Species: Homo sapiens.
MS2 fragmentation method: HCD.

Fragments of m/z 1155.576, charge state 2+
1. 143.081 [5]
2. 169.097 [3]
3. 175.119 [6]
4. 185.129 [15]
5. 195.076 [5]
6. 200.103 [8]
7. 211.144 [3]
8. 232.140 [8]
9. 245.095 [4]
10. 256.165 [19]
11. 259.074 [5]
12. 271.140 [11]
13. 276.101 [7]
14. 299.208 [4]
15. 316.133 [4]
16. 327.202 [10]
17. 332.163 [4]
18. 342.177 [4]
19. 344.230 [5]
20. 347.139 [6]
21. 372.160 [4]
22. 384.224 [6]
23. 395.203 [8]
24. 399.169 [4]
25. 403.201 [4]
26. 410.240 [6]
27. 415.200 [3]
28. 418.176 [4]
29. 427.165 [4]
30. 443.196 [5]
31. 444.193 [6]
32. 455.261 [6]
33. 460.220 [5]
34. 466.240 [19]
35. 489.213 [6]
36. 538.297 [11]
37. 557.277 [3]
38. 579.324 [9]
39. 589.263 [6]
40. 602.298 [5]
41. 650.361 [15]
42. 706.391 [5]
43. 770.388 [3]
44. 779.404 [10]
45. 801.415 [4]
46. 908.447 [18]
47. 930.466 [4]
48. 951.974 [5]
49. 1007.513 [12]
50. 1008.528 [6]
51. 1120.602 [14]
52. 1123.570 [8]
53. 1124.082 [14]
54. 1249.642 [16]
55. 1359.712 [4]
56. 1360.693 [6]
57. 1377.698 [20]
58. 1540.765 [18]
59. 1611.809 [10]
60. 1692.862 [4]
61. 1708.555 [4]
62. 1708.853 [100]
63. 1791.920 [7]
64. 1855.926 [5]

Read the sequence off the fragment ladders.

For the precursor at m/z 1155.576 in charge state 2+, the neutral mass is 2309.137 Da.

Start at 19.018 (water plus a proton) and follow the y series from the C-terminus:
y1 175.119: +156.101 = R
y2 232.140: +57.021 = G
y3 395.203: +163.063 = Y
y4 466.240: +71.037 = A
y5 579.324: +113.084 = L/I
y6 650.361: +71.037 = A
y7 779.404: +129.043 = E
y8 908.447: +129.043 = E
y9 1007.513: +99.066 = V
y10 1120.602: +113.089 = L/I
y11 1249.642: +129.040 = E
y12 1377.698: +128.056 = Q
y13 1540.765: +163.067 = Y
y14 1611.809: +71.044 = A
y15 1708.853: +97.044 = P
Whole peptide (MH+) minus the last y ion: 601.29 = residues left unassigned

b series, N-terminal end first, starting from the mass of a proton (1.007):
b2 185.129: +184.122 = a gap that may be A + L/I (this step gives no order)
b3 256.165: +71.036 = A
b4 327.202: +71.037 = A
b5 455.261: +128.059 = Q
b6 602.298: +147.037 = M(+15.99)
b8 770.388: +168.090 = a gap that may be A + P (this step gives no order)

The steps fix <gap 184.122>AAQM(ox)PAYQELVEEALAYGR, where a mass stands for residues that they leave open. Each L may be isoleucine.

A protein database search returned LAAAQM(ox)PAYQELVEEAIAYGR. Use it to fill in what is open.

- LA: calculated 184.121, observed 184.122
The peptide's calculated mass is 2309.136 Da.

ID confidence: high, 99%
Fragment matches: 143.081: int. AA, 169.097: int. PA, 175.119: y1+, 185.129: b2+, 200.103: int. AQ, 232.140: y2+, 245.095: int. M(ox)P, 256.165: b3+, 271.140: int. AAQ, 276.101: int. QM(ox), 299.208: a4+, 316.133: int. M(ox)PA, 327.202: b4+, 332.163: int. PAY, 342.177: int. AAAQ, 347.139: int. AQM(ox), 395.203: y3+, 418.176: int. AAQM(ox), 444.193: int. AQM(ox)P, 455.261: b5+, 460.220: int. PAYQ, 466.240: y4+, 538.297: b6-CH4SO+, 579.324: y5+, 589.263: int. PAYQE, 602.298: b6+, 650.361: y6+, 706.391: b8-CH4SO+, 770.388: b8+, 779.404: y7+, 908.447: y8+, 1007.513: y9+, 1120.602: y10+, 1123.570: parent-CH4SO++, 1249.642: y11+, 1377.698: y12+, 1540.765: y13+, 1611.809: y14+, 1708.853: y15+